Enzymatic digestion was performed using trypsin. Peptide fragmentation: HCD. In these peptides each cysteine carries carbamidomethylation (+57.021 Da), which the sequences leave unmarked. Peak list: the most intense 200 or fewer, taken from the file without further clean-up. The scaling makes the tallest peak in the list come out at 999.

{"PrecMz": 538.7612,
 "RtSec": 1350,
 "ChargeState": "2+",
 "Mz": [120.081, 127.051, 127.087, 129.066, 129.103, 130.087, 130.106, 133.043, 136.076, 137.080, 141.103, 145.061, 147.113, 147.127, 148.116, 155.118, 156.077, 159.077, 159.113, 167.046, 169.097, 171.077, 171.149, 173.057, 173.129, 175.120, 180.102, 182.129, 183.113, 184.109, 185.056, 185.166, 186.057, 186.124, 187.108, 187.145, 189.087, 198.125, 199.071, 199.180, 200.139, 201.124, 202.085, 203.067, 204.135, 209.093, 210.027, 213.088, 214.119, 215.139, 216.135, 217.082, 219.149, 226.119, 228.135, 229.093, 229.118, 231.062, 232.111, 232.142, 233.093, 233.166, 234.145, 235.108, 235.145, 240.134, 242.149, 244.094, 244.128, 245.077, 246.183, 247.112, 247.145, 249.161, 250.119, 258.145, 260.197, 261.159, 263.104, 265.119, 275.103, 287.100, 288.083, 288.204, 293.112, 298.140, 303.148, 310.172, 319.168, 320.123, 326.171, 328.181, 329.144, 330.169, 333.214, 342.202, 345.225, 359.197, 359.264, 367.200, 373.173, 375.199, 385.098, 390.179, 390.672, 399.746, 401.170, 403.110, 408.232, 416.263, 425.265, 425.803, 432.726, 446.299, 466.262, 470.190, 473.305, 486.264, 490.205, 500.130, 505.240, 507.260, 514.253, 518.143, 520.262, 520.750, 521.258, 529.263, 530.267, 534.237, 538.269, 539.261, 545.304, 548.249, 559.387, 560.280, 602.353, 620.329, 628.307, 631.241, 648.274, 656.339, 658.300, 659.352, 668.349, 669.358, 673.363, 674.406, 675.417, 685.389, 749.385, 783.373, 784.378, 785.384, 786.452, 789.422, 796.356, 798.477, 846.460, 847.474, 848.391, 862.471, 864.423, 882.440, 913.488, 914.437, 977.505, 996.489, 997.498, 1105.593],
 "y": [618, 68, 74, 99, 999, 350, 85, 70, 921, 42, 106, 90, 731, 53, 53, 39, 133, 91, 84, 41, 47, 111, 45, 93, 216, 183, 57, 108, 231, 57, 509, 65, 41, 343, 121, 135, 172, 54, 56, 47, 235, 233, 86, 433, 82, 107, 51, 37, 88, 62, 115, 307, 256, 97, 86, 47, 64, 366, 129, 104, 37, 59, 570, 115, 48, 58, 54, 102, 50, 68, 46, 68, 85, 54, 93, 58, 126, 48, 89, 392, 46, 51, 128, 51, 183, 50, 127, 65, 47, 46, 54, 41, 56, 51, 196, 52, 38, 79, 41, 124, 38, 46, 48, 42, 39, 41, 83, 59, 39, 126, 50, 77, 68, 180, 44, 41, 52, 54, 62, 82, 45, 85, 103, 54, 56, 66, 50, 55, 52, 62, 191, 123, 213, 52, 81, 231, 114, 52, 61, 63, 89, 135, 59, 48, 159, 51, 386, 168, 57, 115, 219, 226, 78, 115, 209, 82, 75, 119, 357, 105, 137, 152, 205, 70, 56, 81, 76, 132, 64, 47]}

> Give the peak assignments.
y1 (147.113) | y2 (234.145) | y3 (333.214) | y4 (446.299) | y5 (559.387) | y6 (674.406) | y8 (846.460) | b2 (231.062) | b3 (288.083) | b4 (403.110) | b5 (518.143) | y1-H2O (129.103) | y1-NH3 (130.087) | y2-H2O (216.135) | b4-H2O (385.098) | b5-H2O (500.130) | a2 (203.067) | internal-DIL (342.202) | internal-GDDI (401.170) | y1-H2O isotope (130.106) | y1 isotope (148.116)

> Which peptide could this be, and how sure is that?
DDGDDILVSK - near certain, 99%

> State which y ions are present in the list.
y1, y2, y3, y4, y5, y6 and y8.